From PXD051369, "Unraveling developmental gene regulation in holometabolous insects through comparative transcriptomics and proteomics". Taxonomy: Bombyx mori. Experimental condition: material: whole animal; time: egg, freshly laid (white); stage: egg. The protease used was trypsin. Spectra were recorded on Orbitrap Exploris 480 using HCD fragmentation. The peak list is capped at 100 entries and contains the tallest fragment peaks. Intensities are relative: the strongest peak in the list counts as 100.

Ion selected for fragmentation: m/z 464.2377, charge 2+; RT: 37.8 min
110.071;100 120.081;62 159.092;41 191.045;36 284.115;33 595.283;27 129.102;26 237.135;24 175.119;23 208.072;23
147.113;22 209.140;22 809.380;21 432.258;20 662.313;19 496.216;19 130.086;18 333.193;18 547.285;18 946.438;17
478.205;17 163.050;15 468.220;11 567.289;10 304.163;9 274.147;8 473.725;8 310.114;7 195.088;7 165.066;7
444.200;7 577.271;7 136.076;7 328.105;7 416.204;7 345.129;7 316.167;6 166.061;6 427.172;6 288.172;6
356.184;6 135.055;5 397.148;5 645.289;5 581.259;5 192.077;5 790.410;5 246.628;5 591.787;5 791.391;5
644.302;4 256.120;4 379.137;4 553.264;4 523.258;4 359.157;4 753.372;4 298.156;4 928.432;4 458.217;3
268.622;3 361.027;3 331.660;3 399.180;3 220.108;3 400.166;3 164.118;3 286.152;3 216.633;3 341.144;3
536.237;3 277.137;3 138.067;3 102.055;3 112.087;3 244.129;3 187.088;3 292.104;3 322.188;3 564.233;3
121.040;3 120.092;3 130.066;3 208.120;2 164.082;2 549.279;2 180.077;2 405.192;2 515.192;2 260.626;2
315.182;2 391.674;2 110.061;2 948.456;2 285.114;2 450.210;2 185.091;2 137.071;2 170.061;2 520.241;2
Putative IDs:
* HGDSVVWK (99%)
Modifications: none
Molecular formula: C42H62N12O12
Precursor error: -0.2 ppm
Matched intensity: 40%
Cleavages seen: 7 of 7
Protein match: Egg-specific protein (693022, Q17219)
Position in protein: 125-132
Species: Bombyx mori
Neutral mass: 926.461 Da
Peptide ends: one end was not made by the enzyme
Residues the ladder does not order: none
Annotation: 110.071 = immonium H, 159.092 = immonium W, 595.283 = b(6), 129.102 = y(1)-H2O, 147.113 = y(1), 432.258 = y(3), 496.216 = b(5), 130.086 = y(1)-NH3, 333.193 = y(2), 478.205 = b(5)-H2O, 468.220 = a(5), 567.289 = a(6), 310.114 = b(3), 195.088 = b(2), 577.271 = b(6)-H2O, 316.167 = y(2)-NH3, 397.148 = b(4), 790.410 = y(7), 379.137 = b(4)-H2O, 359.157 = internal GDSV, 292.104 = b(3)-H2O, 315.182 = y(2)-H2O